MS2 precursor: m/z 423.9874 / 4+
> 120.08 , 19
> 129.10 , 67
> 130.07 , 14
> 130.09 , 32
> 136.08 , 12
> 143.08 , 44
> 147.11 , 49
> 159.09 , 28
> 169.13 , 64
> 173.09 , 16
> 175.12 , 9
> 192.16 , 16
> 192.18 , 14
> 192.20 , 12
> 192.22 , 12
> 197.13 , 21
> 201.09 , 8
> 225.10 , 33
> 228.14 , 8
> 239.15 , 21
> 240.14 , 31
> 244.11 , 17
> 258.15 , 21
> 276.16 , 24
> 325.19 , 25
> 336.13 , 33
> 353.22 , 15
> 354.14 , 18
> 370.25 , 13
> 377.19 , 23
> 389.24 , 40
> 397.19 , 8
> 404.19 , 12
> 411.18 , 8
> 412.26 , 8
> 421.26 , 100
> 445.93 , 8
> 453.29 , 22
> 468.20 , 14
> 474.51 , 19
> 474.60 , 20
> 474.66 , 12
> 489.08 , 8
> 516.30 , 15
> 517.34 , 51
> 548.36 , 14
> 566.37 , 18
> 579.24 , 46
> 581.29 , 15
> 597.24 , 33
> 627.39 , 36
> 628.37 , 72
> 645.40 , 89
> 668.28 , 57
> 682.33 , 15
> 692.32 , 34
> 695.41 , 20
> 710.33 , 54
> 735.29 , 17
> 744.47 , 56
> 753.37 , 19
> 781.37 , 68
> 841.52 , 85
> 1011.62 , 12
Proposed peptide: AAESHWGLPVQKLEK
Posterior probability: 99%
Other contenders: none
Formula: C77H121N21O22
Calculated mass: 1691.8995 Da
Precursor mass error: +12.4 ppm
Intensity explained: 63%
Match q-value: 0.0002
Protein's organism: Homo sapiens
Precursor neutral mass: 1691.920 Da
Residues the ladder does not order: E3-W6, G7-L8
Interpreted peaks:
129.10	y1-H2O
130.09	y1-NH3
143.08	b2
147.11	y1
159.09	immonium W
169.13	internal PV-CO
173.09	internal AE-CO
197.13	internal PV
201.09	internal AE
225.10	internal SH
228.14	internal VQ
244.11	internal WG
258.15	y2-H2O
276.16	y2
325.19	internal PVQ
336.13	internal ESH-H2O
354.14	internal ESH
370.25	internal QKL
389.24	y3
411.18	internal SHW
412.26	y7-H2O^2+
421.26	y7^2+
453.29	internal PVQK
468.20	internal SHWG
517.34	y4
566.37	internal PVQKL
627.39	y5-H2O
628.37	y5-NH3
645.40	y5
695.41	internal PVQKLE
744.47	y6
841.52	y7
1011.62	y9

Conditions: Organism of origin: Homo sapiens. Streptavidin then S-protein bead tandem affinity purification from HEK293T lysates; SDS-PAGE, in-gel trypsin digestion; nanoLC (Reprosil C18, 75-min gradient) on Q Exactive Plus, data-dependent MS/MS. Experimental condition: strain: HEK293T; material: cells; genotype: stable expression of C-terminal SFB-tagged SLX4IP; treatment: mitomycin C; dose: 100 ng/ml; time: 24 h; extract: tandem affinity purification (streptavidin and S-protein beads). Digestion was done with trypsin. Fragmentation was done with HCD.